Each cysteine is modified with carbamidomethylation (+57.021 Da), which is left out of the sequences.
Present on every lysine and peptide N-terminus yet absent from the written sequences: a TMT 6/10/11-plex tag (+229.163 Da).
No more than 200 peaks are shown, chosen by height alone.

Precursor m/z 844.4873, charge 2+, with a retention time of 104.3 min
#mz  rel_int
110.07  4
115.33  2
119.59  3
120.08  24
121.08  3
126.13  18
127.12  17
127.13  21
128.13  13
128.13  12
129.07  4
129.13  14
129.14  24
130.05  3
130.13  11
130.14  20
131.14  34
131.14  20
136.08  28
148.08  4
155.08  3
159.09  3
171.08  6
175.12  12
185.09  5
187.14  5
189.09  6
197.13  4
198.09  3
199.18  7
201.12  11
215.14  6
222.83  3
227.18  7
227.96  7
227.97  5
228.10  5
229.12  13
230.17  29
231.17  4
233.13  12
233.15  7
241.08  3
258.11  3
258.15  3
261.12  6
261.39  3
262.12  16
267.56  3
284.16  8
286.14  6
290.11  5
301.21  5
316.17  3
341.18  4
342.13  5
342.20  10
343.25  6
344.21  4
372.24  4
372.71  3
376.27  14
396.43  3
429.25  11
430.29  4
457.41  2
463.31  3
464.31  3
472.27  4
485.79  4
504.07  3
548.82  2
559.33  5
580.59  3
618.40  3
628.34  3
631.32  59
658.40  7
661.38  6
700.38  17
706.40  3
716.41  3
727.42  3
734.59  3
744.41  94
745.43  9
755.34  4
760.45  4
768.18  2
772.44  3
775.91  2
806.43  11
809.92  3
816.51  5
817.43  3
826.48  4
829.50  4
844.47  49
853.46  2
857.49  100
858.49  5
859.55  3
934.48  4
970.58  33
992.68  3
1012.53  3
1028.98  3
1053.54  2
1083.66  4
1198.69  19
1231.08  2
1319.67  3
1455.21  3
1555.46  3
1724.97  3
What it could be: {"AASGDLIIIDLGSTL": "99%"}
Chemical formula: C72[13C]4H131N16[15N]O25
Error: -0.4 ppm
Bond coverage: 9 of 14
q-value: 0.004
Annotated peaks:
m/z 126.13: reporter ion
m/z 127.12: reporter ion
m/z 127.13: reporter ion
m/z 128.13: reporter ion
m/z 128.13: reporter ion
m/z 129.13: reporter ion
m/z 129.14: reporter ion
m/z 130.13: reporter ion
m/z 130.14: reporter ion
m/z 131.14: reporter ion
m/z 131.14: reporter ion
m/z 171.08: ST-H2O internal
m/z 189.09: ST internal
m/z 199.18: LI-CO internal
m/z 201.12: DL-CO internal
m/z 215.14: y2-H2O
m/z 227.18: LI internal
m/z 229.12: DL internal
m/z 230.17: cleaved tag
m/z 231.17: cleaved tag iso1
m/z 233.15: y2
m/z 258.15: LGS internal
m/z 286.14: GDL internal
m/z 301.21: b1
m/z 342.20: DLI internal
m/z 372.24: b2
m/z 472.27: y5-H2O
m/z 631.32: b5
m/z 700.38: y7-H2O
m/z 716.41: a6
m/z 744.41: b6
m/z 829.50: a7
m/z 857.49: b7
m/z 858.49: b7 iso1
m/z 970.58: b8
m/z 1083.66: b9
m/z 1198.69: b10

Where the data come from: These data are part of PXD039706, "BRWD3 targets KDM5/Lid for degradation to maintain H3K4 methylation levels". Species sampled: Drosophila melanogaster. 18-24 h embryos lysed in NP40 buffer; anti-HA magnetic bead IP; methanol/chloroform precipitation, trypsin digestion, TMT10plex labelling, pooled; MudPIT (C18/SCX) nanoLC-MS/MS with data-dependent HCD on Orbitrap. Enzyme used for proteolysis: trypsin. Instrument and fragmentation method: Orbitrap Fusion, HCD.